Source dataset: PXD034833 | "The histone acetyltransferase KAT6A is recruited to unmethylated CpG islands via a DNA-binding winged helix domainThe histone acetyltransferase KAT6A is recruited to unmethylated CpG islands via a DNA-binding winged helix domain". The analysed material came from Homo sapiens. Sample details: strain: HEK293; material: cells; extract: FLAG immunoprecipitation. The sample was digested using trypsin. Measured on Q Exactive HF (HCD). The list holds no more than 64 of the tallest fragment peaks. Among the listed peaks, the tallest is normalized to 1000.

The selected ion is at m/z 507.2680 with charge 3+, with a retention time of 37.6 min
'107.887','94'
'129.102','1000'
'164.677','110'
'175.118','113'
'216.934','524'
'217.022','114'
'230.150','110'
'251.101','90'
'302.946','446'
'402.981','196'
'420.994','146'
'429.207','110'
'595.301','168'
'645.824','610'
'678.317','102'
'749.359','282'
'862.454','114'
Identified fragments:
175.12 y1
230.15 b2
429.21 internal TAQQ
595.30 y10^2
645.82 y11^2
678.32 y5
749.36 y6
Proposed peptide: TKTAQQIAKDMER (99%)
Modifications: none
Calculated mass: 1518.7824 Da
Error: -0.2 ppm
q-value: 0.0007
Organism: Homo sapiens
Order not shown by the fragments: T1-K2, A4-I7, K9-E12